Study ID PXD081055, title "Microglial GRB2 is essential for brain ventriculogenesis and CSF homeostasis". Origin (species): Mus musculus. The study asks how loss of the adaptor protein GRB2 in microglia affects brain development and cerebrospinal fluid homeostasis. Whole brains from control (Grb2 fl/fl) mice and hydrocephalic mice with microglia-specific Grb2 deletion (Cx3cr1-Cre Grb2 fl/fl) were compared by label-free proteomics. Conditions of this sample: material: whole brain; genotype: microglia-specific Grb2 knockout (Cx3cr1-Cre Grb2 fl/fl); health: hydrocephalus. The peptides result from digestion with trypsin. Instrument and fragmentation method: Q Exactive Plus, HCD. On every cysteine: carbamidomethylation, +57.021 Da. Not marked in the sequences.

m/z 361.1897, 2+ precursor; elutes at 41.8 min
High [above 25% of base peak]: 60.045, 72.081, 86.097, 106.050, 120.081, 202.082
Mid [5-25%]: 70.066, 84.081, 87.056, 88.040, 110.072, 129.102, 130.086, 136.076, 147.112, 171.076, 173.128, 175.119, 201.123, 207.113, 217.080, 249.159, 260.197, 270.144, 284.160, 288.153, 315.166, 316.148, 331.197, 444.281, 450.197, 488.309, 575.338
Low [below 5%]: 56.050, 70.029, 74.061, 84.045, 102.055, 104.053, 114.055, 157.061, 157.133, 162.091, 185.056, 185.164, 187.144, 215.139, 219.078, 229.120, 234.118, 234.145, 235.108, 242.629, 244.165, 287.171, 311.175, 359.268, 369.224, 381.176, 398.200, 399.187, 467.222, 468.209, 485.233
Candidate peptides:
1. SNITSLS, probability 85%
2. another sequence or form, probability 15%
Mods: none
Calculated mass: 720.3654 Da
Precursor error: -0.7 ppm
Explained intensity: 43%
Order not shown by the fragments: S1-N2, T4-L6
Matched peaks:
  60.045 a1
  74.061 imm. T
  86.097 imm. L/I
  87.056 imm. N
  88.040 y1-H2O
  106.050 y1
  185.056 b2-NH3
  187.144 int IT-CO
  201.123 y2-H2O
  202.082 b2
  215.139 int IT
  287.171 a3
  288.153 y3-H2O
  315.166 b3
  398.200 b4-H2O
  399.187 b4-NH3
  485.233 b5-H2O